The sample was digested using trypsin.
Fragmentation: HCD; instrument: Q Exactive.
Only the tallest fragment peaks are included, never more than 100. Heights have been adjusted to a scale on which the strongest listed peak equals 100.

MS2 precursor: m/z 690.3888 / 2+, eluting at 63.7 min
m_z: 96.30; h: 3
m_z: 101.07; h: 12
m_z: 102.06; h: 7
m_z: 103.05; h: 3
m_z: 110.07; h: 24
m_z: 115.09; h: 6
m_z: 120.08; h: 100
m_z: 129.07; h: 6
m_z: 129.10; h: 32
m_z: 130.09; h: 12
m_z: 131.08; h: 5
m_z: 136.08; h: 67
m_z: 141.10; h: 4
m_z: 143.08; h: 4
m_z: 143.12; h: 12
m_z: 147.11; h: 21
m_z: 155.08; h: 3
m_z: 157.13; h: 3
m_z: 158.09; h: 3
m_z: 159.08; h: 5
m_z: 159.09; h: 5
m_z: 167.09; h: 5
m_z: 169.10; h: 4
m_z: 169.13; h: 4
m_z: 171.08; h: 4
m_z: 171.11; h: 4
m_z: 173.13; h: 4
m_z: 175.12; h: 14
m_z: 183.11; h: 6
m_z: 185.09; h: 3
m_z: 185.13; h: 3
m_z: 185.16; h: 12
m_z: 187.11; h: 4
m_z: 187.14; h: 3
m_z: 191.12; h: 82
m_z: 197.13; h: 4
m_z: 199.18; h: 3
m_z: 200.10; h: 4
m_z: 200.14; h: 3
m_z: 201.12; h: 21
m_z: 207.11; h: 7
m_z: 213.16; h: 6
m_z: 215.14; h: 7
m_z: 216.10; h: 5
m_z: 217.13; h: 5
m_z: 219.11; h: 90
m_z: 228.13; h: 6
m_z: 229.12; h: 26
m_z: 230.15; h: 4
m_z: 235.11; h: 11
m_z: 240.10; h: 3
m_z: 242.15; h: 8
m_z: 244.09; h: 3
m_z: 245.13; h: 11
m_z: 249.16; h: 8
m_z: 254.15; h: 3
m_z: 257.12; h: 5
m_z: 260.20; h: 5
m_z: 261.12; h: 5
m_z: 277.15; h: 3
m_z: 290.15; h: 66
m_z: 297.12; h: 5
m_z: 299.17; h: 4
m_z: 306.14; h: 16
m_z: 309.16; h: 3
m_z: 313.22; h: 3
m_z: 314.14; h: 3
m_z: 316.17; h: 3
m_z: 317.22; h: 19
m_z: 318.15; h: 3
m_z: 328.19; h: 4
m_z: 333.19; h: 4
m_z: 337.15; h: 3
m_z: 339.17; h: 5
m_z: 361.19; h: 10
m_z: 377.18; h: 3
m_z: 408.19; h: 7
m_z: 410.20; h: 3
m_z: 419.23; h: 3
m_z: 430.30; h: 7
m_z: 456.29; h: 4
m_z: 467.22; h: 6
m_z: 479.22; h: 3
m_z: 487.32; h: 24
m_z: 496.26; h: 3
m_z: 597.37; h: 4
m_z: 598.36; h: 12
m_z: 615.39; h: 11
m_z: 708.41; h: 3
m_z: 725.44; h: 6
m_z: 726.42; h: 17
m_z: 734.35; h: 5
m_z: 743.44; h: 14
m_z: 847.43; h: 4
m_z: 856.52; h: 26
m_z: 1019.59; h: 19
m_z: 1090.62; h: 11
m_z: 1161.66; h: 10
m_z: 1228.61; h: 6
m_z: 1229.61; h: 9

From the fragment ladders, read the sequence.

Precursor m/z 690.3888, charge 2+, neutral mass 1378.763 Da.

y-ion ladder, read starting at the C-terminus, from H2O plus a proton (19.018):
y1 147.11: +128.09 = K
y2 260.20: +113.09 = L/I
y3 317.22: +57.02 = G
y4 430.30: +113.08 = L/I
y5 487.32: +57.02 = G
y7 743.44: +256.12 = perhaps Q + Q
y8 856.52: +113.08 = L/I
y9 1019.59: +163.07 = Y
y10 1090.62: +71.03 = A
y11 1161.66: +71.04 = A
MH+ - last y ion: 218.11 = maybe A + F; order not shown

Reading the b ions from the N-terminus, with a proton (1.007) as the start:
b2 219.11: +218.10 = maybe A + F; order not shown
b3 290.15: +71.04 = A
b4 361.19: +71.04 = A

These singly charged ions give only part of the sequence: <218.10>AAYL<256.12>GLGLK. Mass does not tell L from I, so L stands for either.

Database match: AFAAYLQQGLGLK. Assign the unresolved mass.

The gap of 218.10 is AF, calculated 218.106.
The gap of 256.12 is QQ, calculated 256.117.
The peptide's calculated mass is 1378.761 Da.

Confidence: very strong
Assignments: imm Q (101.07) | internal-AA-CO (115.09) | imm F (120.08) | y1-H2O (129.10) | y1-NH3 (130.09) | imm Y (136.08) | internal-AA (143.08) | internal-GL-CO (143.12) | y1 (147.11) | internal-GL (171.11) | a2 (191.12) | internal-AY-CO (207.11) | b2 (219.11) | internal-GLG (228.13) | internal-AY (235.11) | internal-LQ (242.15) | internal-YL-CO (249.16) | internal-QQ (257.12) | y2 (260.20) | internal-YL (277.15) | b3 (290.15) | internal-QGL (299.17) | internal-AAY (306.14) | internal-QQG (314.14) | y3 (317.22) | a4 (333.19) | b4 (361.19) | internal-AAYL (419.23) | y4 (430.30) | y5 (487.32) | y6-NH3 (598.36) | y7-NH3 (726.42) | y7 (743.44) | y8 (856.52) | y9 (1019.59) | y10 (1090.62) | y11 (1161.66)